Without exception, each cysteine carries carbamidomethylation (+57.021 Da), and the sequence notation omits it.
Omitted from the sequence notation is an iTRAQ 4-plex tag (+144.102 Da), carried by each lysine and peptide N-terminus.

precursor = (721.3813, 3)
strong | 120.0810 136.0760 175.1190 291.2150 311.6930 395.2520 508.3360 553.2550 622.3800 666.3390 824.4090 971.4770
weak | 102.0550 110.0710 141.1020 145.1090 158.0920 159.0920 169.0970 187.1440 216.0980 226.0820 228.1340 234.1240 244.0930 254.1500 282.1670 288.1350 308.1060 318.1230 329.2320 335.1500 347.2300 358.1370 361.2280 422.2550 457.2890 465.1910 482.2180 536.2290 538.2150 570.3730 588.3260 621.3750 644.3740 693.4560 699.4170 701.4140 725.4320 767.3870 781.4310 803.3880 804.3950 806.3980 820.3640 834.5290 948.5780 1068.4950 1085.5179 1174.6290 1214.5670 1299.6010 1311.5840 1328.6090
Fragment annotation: 622.3800 is b(4) | 824.4090 is y(7) | 120.0810 is imm F | 175.1190 is y(1) | 553.2550 is y(4) | 311.6930 is b(4)++ | 395.2520 is b(2) | 666.3390 is y(5) | 508.3360 is b(3) | 971.4770 is y(8) | 482.2180 is y(3) | 318.1230 is y(2)-NH3 | 834.5290 is b(6) | 1085.5179 is y(9) | 767.3870 is y(6) | 282.1670 is b(1) | 226.0820 is int NE-H2O | 244.0930 is int NE | 145.1090 is cleaved tag | 110.0710 is imm H | 1328.6090 is y(11) | 465.1910 is y(3)-NH3 | 228.1340 is int LN | 361.2280 is b(5)++ | 1311.5840 is y(11)-NH3 | 948.5780 is b(7) | 806.3980 is y(7)-H2O | 536.2290 is y(4)-NH3 | 335.1500 is y(2) | 358.1370 is int NEN | 102.0550 is imm E | 1214.5670 is y(10) | 308.1060 is int FC | 158.0920 is y(1)-NH3 | 1068.4950 is y(9)-NH3 | 1174.6290 is b(9)-NH3 | 216.0980 is int NE-CO
Assignment: HLLNVINENFGTLAFCR, high
Intensity explained: 73%; Bonds covered: 16 of 16; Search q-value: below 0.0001; Protein's organism: Mus musculus; Measured neutral mass: 2161.122 Da; Order not fixed by the main ion series: none

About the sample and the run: organism=Mus musculus. Experimental condition: material: sperm; itraq mix: Cmtm4 knockout and wild type. For digestion, trypsin was used. For these measurements the instrument was Q Exactive.